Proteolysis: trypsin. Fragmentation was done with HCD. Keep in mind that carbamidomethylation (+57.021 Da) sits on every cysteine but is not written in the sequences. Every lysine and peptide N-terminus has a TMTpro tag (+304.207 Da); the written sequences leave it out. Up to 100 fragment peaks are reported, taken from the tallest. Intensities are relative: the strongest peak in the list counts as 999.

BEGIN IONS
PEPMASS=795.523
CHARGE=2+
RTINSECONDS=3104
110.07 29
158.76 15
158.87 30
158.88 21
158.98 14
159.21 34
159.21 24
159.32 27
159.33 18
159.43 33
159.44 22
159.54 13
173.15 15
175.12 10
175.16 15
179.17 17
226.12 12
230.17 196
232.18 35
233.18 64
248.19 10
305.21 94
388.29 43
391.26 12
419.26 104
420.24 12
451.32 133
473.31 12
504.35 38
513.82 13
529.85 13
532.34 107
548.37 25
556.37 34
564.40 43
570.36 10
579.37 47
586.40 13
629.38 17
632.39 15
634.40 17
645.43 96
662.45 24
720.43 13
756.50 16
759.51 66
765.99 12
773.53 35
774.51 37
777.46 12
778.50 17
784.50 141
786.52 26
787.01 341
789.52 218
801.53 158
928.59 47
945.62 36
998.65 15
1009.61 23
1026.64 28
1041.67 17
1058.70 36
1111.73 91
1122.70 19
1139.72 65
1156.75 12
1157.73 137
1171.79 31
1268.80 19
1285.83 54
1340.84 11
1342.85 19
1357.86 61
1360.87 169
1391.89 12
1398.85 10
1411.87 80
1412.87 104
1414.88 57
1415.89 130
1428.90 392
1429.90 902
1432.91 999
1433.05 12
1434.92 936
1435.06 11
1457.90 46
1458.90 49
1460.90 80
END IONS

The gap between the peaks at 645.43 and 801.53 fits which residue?
Observed difference: 156.10. Matching residue: arginine (R). Residue mass: 156.10.

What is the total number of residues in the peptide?
Peptide length = 8 residues.

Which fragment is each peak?
451.32 y1, 564.40 y2, 789.52 y4, 945.62 y5, 473.31 y5^2+, 1058.70 y6, 529.85 y6^2+, 1171.79 y7, 586.40 y7^2+, 419.26 b1, 532.34 b2, 645.43 b3, 801.53 b4, 1026.64 b6, 513.82 b6^2+, 1139.72 b7, 570.36 b7^2+, 928.59 y5-17, 1041.67 y6-17, 784.50 b4-17, 1009.61 b6-17, 1122.70 b7-17, 391.26 a1, 504.35 a2, 773.53 a4, 998.65 a6, 1111.73 a7, 786.52 p-18^2+, 787.01 p-17^2+, 305.21 whole tag

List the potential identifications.
NIIRPQLK
Match confidence: 99%
Other contenders: -